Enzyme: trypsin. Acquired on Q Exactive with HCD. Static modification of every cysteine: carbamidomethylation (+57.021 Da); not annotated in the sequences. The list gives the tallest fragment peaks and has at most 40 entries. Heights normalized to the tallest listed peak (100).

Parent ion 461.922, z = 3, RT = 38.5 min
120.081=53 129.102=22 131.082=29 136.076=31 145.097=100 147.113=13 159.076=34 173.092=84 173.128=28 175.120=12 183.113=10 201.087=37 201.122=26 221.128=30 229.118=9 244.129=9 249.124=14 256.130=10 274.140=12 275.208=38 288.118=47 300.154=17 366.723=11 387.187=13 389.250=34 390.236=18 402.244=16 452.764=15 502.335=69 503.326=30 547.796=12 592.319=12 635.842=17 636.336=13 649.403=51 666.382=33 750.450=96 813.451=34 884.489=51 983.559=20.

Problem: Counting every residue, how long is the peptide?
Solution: Residue count: 12.

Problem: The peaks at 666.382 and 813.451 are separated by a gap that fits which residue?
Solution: They sit 147.069 apart, and that matches phenylalanine (F) (residue mass 147.068).

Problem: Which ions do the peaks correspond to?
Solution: 147.113 y1 | 275.208 y2 | 390.236 y3 | 503.326 y4 | 666.382 y5 | 813.451 y6 | 884.489 y7 | 983.559 y8 | 592.319 y10++ | 635.842 y11++ | 201.122 b2 | 129.102 y1-H2O | 547.796 y9-H2O++ | 183.113 b2-H2O | 173.128 a2 | 288.118 int. SAE | 300.154 int. AEV | 387.187 int. SAEV | 120.081 F immonium | 136.076 Y immonium

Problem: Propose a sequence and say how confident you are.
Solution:
1) LSAEVAFYLDKK	0.99
Looks chimeric with: TATFLTLR (2+, m/z 461.77): 173.092 b2 | 175.120 y1 | 274.140 b3 | 389.250 y3 | 502.335 y4 | 649.403 y5 | 750.450 y6